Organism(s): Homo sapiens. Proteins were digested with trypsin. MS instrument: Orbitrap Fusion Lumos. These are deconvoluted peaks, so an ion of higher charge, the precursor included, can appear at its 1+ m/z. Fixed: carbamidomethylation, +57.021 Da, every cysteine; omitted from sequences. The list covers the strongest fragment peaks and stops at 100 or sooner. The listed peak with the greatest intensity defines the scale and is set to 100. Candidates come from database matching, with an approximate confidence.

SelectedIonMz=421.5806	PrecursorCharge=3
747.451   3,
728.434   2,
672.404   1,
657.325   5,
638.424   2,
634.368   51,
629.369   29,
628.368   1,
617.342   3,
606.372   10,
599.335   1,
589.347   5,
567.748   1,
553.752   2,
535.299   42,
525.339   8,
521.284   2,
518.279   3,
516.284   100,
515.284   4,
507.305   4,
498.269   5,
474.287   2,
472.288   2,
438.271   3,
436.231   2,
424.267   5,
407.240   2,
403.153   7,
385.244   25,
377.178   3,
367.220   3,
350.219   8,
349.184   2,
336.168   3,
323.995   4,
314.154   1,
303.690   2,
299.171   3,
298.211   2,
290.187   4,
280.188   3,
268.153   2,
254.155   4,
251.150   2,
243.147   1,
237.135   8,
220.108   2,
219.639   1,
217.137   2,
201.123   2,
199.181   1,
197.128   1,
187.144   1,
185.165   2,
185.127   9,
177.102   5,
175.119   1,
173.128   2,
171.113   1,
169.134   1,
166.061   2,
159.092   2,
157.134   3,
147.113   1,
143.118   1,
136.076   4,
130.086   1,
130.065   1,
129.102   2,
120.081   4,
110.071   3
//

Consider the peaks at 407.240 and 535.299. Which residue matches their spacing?
Peak-to-peak difference 128.059; matches glutamine (Q), residue mass 128.059.

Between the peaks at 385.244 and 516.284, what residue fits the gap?
The step is 131.040; methionine (M) has residue mass 131.040 and matches it.

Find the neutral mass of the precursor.
Using (m/z − 1.00728) × 3, the mass is 1261.720 Da.

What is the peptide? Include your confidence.
  VHIGQVIMSIR(+10) | 99%

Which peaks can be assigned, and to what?
185.13 y1 +R(+10), 298.21 y2 +I, 385.24 y3 +S, 516.28 y4 +M, 629.37 y5 +I, 728.43 y6 +V, 237.14 b2 +VH, 350.22 b3 +I, 407.24 b4 +G, 535.30 b5 +Q, 268.15 b5^2+, 634.37 b6 +V, 747.45 b7 +I, 498.27 y4-H2O, 617.34 b6-NH3, 507.31 a5, 606.37 a6, 143.12 IG-CO internal, 171.11 IG internal, 173.13 SI-CO internal, 201.12 SI internal, 251.15 HI internal, 299.17 IGQ internal, 436.23 HIGQ internal, 110.07 immonium H

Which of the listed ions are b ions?
b2, b3, b4, b5, b6 and b7.

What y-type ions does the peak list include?
y1, y2, y3, y4, y5 and y6.